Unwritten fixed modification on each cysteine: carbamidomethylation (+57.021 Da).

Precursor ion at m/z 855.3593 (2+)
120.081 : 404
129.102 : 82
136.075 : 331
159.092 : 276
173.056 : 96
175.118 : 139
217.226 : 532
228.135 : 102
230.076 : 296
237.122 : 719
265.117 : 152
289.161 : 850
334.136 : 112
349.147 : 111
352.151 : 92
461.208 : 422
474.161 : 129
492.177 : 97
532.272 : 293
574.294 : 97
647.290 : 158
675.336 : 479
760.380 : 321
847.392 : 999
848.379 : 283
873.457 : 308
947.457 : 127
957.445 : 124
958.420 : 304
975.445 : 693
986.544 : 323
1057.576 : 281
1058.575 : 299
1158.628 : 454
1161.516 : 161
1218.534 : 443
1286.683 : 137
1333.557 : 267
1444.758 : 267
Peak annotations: 175.118 -> y1 +R; 289.161 -> y2 +N; 461.208 -> y4 +GD; 574.294 -> y5 +I; 675.336 -> y6 +T; 847.392 -> y8 +GD; 975.445 -> y9 +Q; 1161.516 -> y10 +W; 1218.534 -> y11 +G; 1333.557 -> y12 +D; 173.056 -> b2 +N[Deamidated]G; 230.076 -> b3 +G; 492.177 -> b5 +FD; 957.445 -> y9-18; 958.420 -> y9-17; 474.161 -> b5-18; 120.081 -> Imm-F; 159.092 -> Imm-W
Proposed sequence: N[Deamidated]GGFDGWQGDTIGDNR, 0.98
Elemental formula: C71H100N22O28
Share of listed intensity explained: 53%
Backbone bonds with an ion: 12 of 15
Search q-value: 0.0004
Protein match: Dextranase (dexA, Q54443)
Measured neutral mass: 1708.704 Da
Residues the ladder does not order: N1-G2, G9-D10, G13-D14

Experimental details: The analysed material came from Streptococcus mutans serotype C. Peptides were generated by digestion with trypsin. Acquired on Q Exactive HF.